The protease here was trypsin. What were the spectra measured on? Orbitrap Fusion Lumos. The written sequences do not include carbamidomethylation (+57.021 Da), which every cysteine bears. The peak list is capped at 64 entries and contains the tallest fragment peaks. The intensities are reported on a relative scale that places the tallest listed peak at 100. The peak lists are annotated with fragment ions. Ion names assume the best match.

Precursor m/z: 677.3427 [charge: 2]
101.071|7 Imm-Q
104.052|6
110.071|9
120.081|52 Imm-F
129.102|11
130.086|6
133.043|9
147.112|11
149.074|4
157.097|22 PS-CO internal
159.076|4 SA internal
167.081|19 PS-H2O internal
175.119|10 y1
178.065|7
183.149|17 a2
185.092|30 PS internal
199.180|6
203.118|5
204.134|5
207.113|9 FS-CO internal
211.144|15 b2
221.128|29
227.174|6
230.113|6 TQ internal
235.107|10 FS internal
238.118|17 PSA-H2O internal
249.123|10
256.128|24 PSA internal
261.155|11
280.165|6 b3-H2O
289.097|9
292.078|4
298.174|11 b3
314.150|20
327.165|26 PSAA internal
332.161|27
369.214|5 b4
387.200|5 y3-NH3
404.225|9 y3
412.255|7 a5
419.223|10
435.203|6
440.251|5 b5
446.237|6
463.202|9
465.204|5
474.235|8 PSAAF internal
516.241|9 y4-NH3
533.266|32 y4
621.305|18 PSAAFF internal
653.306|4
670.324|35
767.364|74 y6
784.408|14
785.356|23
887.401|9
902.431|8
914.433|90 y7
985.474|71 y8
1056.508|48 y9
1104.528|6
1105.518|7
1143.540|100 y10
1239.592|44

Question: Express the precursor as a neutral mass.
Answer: The m/z less the proton mass (1.00728), all multiplied by 2, is 1352.671 Da.

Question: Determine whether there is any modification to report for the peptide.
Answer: No modification to report.

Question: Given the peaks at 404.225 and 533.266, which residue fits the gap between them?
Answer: The gap equals 129.041 and corresponds to glutamate (E), which has a residue mass of 129.043.

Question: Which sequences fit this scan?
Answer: LPSAAFFSETQR - 99%

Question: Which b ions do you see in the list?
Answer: b2, b3, b4 and b5.